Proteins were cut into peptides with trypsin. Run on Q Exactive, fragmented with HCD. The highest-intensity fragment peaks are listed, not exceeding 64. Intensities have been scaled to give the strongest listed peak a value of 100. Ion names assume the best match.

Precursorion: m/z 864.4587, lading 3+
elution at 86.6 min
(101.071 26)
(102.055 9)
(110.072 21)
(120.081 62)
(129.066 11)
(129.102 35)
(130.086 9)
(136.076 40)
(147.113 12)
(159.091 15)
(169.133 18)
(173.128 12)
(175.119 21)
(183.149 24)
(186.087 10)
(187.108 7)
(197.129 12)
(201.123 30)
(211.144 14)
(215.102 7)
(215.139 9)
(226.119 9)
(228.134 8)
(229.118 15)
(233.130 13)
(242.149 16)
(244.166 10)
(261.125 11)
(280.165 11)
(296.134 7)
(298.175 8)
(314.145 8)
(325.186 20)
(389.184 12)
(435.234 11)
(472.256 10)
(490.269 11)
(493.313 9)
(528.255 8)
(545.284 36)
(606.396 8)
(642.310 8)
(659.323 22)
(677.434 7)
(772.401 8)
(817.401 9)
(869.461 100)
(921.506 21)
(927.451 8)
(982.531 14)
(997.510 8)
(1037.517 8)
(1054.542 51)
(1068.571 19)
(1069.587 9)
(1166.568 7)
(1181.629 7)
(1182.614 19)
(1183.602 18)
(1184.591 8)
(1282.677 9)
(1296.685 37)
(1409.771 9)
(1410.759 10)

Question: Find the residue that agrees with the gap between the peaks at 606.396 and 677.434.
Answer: The spacing comes out at 71.038. That corresponds to alanine (A), residue mass 71.037.

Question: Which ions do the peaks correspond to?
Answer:
y1 +R 175.12
y4 +PWS 545.28
y5 +N 659.32
y6 +I 772.40
y7 +P 869.46
y7^2 435.23
y8 +Q 997.51
y9 +G 1054.54
y10 +Q 1182.61
b5 493.31
b6 +L 606.40
b7 +A 677.43
b9 +ED 921.51
b10 +F 1068.57
b12 +LD 1296.69
b13 +I 1409.77
y4-NH3 528.26
y9-NH3 1037.52
internal PI-CO 183.15
internal QG 186.09
internal LD-CO 201.12
internal PI 211.14
internal QP 226.12
internal IN 228.13
internal LD 229.12
internal IQ 242.15
internal QGQ 314.15
internal PIN 325.19
immonium Q 101.07
immonium E 102.06
immonium F 120.08
immonium W 159.09

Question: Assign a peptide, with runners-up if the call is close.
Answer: KGPPILAEDFLDIQGQPINPWSR (prob. 98%)

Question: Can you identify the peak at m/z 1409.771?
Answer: Peak m/z 1409.771 -> b13: the first 13 residues (KGPPILAEDFLDI), charge 1+.

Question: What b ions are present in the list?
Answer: b5, b6, b7, b9, b10, b12 and b13.